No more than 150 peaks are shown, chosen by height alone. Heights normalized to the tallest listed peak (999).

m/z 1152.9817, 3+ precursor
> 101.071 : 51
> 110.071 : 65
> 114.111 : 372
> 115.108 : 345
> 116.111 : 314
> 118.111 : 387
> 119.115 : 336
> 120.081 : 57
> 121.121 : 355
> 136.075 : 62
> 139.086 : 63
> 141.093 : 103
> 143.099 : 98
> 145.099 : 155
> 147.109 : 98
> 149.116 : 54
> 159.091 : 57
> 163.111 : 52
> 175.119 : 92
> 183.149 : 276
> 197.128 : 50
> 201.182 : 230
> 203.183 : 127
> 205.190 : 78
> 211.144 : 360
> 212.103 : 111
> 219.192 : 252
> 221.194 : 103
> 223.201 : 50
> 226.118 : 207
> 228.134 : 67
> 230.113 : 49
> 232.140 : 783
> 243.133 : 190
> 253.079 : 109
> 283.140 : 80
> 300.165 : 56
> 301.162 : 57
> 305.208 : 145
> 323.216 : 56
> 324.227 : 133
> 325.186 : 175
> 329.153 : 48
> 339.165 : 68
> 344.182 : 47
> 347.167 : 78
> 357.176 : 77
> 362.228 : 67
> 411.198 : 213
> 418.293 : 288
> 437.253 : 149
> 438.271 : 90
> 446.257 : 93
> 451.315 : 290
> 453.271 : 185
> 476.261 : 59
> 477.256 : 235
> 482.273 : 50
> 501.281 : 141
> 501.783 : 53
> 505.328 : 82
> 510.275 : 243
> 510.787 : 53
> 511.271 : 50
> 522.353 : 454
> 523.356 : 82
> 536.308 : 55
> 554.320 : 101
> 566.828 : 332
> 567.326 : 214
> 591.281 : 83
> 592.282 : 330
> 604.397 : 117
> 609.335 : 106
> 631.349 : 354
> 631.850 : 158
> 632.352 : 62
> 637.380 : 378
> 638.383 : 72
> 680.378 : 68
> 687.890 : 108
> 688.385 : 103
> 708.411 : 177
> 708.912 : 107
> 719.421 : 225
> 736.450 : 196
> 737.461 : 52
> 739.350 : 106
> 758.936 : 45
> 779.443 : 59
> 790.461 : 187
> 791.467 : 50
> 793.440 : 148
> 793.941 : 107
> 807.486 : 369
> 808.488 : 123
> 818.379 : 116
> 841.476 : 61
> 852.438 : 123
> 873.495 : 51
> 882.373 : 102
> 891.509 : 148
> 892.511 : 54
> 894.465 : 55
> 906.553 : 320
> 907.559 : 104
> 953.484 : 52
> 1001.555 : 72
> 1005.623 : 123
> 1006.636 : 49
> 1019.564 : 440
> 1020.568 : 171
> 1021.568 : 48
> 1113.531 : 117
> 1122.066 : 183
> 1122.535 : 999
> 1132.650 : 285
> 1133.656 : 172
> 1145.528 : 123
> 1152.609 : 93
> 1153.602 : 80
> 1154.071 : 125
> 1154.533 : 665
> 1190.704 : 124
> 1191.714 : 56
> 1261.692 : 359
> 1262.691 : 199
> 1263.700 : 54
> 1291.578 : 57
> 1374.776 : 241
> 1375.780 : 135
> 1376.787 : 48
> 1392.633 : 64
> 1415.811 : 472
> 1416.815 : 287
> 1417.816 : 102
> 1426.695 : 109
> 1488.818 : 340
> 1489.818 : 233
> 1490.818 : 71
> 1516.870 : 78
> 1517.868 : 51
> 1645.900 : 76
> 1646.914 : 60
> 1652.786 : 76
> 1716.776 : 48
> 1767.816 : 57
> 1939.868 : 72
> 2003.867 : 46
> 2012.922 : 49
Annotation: 101.07 [Q immonium], 114.11 [reporter], 115.11 [reporter], 116.11 [reporter], 118.11 [reporter], 119.12 [reporter], 121.12 [reporter], 283.14 [internal PQG], 324.23 [internal PLI], 325.19 [internal INP], 339.17 [internal EIN-H2O], 344.18 [internal IET], 357.18 [internal EIN], 411.20 [internal PQGQ], 418.29 [b1], 438.27 [internal INPL], 451.32 [y1], 453.27 [internal PLIE], 505.33 [b2], 522.35 [y2], 523.36 [y2 isotope], 554.32 [internal PLIET], 604.40 [b3], 609.34 [internal PQGQVV], 637.38 [y3], 638.38 [y3 isotope], 708.41 [y11 2+], 708.91 [y11 2+ isotope], 719.42 [b4], 736.45 [y4], 758.94 [y12 2+], 790.46 [b5], 791.47 [b5 isotope], 807.49 [y5], 808.49 [y5 isotope], 873.50 [b6-H2O], 891.51 [b6], 892.51 [b6 isotope], 906.55 [y6], 907.56 [y6 isotope], 1001.56 [b7-H2O], 1005.62 [y7], 1019.56 [b7], 1020.57 [b7 isotope], 1021.57 [b7 2nd isotope], 1132.65 [b8], 1133.66 [b8 isotope], 1190.70 [y9], 1191.71 [y9 isotope], 1261.69 [b9], 1262.69 [b9 isotope], 1263.70 [b9 2nd isotope], 1374.78 [b10], 1375.78 [b10 isotope], 1376.79 [b10 2nd isotope], 1415.81 [y11], 1416.82 [y11 isotope], 1417.82 [y11 2nd isotope], 1488.82 [b11], 1489.82 [b11 isotope], 1490.82 [b11 2nd isotope], 1516.87 [y12], 1517.87 [y12 isotope], 1645.90 [y13], 1646.91 [y13 isotope]
Proposed peptides:
#1 (itraq8)-LSVDATQIEINPLIETPQGQVVAVDAK(itraq8)	0.99
Backbone bonds with an ion: 22 of 26 | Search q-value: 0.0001 | From protein: Succinate--CoA ligase [GDP-forming] subunit beta, mitochondrial (C7M84_020658, A0A423U904) | Species: Penaeus vannamei | Cleavage: one end was not made by the enzyme | Order not fixed by the main ion series: P12-I14, P17-Q18, G19-Q20

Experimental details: Species sampled: Penaeus vannamei. Proteolytic enzyme: trypsin. The instrument was Q Exactive HF.